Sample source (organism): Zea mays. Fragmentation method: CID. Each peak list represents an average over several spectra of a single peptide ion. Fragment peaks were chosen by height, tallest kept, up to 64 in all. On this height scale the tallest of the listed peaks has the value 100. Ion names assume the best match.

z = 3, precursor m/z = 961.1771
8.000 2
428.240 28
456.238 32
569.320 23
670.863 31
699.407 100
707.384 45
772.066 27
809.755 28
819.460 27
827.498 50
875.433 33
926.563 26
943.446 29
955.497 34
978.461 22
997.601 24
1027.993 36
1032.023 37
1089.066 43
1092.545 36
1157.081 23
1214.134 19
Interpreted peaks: 699.41 is y7 | 827.50 is y8 | 926.56 is y9 | 997.60 is y10 | 875.43 is y18(2+) | 1032.02 is y21(2+) | 1157.08 is y23(2+) | 456.24 is b5 | 569.32 is b6 | 819.46 is b8 | 670.86 is b13(2+) | 978.46 is b20(2+) | 1027.99 is b21(2+) | 428.24 is a5
Call: LGDAVLHIDVVHAAGDDADAVKPLVGSAR, probability 90%
PTMs: none | Elemental formula: C125H205N37O41 | Calculated monoisotopic mass: 2880.5094 Da | Bond coverage: 9 of 28 | Order not shown by the fragments: L1-V5, H7-I8, D9-V11, H12-A13, A14-D19, P23-R29